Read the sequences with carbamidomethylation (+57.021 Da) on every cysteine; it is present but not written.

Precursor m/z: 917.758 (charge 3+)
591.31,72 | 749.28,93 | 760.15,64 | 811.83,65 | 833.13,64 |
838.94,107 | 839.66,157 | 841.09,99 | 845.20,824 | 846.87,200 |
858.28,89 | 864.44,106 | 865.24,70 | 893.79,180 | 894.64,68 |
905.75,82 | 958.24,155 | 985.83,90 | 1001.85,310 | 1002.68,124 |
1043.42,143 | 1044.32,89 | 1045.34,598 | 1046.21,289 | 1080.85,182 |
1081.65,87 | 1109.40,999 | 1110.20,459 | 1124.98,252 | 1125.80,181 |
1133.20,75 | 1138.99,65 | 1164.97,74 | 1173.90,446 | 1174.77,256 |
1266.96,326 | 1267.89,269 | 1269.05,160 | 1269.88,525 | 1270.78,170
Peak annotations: {"y14++": 858.28, "y15++ +A": 893.79, "y17++ +SE": 1001.85, "y18++ +S": 1045.34, "y20++ +GA": 1109.40, "y21++ +E": 1173.90, "y22++ +W": 1266.96, "y22+++": 845.20, "b7 or y12++": 749.28, "b19++ or y19++": 1080.85}
Proposed peptide: SMWEGASSEAFADQ(+0.98)YEQ(+0.98)LKPSFIK
Posterior probability: 65%
Measured neutral mass: 2750.252 Da

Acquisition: The material is from Bacillus subtilis subsp. subtilis str. 168. Conditions of this sample: strain: 168 trp+; material: cells (intracellular proteins); extract: Lys-C digest; method: LTQ Orbitrap Elite, CID. Fragmented by CID. MS2 resolution: low (0.5 m/z tolerance).